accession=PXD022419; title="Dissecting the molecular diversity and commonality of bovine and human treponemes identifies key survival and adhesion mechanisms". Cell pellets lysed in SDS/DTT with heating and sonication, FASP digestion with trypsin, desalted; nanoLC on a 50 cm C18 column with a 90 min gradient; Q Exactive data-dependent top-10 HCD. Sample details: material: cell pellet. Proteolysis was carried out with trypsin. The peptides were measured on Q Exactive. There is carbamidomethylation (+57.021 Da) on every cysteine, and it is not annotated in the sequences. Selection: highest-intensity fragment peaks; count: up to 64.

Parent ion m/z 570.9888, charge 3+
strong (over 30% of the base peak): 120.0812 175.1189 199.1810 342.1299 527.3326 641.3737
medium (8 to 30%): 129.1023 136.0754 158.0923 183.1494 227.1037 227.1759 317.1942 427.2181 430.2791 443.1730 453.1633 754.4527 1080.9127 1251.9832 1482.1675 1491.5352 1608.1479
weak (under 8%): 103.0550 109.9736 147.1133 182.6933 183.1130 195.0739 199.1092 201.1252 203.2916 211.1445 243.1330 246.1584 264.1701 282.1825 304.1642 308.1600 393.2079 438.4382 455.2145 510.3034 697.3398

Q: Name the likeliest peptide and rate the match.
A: ILEPEDIFLNPIAAR
Probability: 0.99

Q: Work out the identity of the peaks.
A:
immonium F	120.0812
y1-NH3	158.0923
y1	175.1189
int PI-CO	183.1494
int EP-CO	199.1092
a2	199.1810
int PI	211.1445
int EP	227.1037
b2	227.1759
int LE	243.1330
y2	246.1584
y5(2+)	264.1701
int PIA	282.1825
y3	317.1942
int PED	342.1299
y4	430.2791
int PEDI	455.2145
y5-NH3	510.3034
y5	527.3326
y6	641.3737
b6	697.3398
y7	754.4527

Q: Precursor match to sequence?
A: Error +5.5 ppm vs. calculated m/z 570.9857.

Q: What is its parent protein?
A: NlpC/P60 family protein (FUT82_05435, A0A0B7GUJ5, Treponema phagedenis), residues 158 to 172.

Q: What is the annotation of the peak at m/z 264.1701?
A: It is y5(2+) at m/z 264.1701: the last 5 residues (PIAAR), charge 2+.